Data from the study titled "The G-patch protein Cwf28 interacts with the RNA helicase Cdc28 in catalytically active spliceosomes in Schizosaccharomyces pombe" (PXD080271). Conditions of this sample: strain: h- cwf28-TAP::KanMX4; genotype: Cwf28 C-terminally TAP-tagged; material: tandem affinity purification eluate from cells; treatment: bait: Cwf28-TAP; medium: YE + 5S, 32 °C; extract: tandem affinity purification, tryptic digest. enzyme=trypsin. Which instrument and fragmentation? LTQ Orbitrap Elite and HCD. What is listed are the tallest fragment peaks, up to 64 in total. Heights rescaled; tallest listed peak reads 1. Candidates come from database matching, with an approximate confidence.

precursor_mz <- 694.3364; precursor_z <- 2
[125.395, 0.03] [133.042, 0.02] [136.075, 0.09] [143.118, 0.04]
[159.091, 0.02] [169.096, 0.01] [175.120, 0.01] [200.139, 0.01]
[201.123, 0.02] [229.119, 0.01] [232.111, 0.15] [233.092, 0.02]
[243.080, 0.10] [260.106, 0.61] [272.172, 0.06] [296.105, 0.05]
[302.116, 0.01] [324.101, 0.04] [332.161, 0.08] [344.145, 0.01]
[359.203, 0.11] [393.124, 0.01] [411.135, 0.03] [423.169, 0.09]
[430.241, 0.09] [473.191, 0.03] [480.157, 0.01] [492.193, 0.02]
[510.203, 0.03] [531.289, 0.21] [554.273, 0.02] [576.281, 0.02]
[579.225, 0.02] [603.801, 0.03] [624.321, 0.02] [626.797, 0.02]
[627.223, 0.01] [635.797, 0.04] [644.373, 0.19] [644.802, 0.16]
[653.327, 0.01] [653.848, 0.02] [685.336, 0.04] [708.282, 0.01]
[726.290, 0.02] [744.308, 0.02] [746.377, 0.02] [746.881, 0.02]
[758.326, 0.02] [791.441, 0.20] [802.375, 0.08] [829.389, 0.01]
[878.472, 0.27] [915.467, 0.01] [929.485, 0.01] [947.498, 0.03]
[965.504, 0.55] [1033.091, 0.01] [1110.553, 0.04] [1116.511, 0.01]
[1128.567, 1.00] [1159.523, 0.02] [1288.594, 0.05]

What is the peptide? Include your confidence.
VC[Carbamidomethyl]YSSFLTASPR [confident]

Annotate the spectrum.
175.12: y1; 272.17: y2; 359.20: y3; 430.24: y4; 531.29: y5; 644.37: y6; 791.44: y7; 878.47: y8; 965.50: y9; 1128.57: y10; 1288.59: y11; 644.80: y11++; 260.11: b2; 423.17: b3; 510.20: b4; 744.31: b6; 1116.51: b10; 947.50: y9-H2O; 1110.55: y10-H2O; 635.80: y11-H2O++; 492.19: b4-H2O; 579.23: b5-H2O; 726.29: b6-H2O; 232.11: a2; 685.34: parent-H2O++; 296.11: C[Carbamidomethyl]Y-CO internal; 324.10: C[Carbamidomethyl]Y internal; 393.12: C[Carbamidomethyl]YS-H2O internal; 411.14: C[Carbamidomethyl]YS internal; 133.04: immonium C(cam); 136.08: immonium Y

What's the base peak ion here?
Peak at m/z 1128.567, assigned y10: the last 10 residues (YSSFLTASPR), charge 1+.

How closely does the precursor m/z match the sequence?
Calculated m/z 694.3374 implies an error of -1.4 ppm.

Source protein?
Pre-mRNA-splicing factor cwf10 (cwf10, O94316), residues 829 to 840.

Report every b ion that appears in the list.
b2, b3, b4, b6 and b10.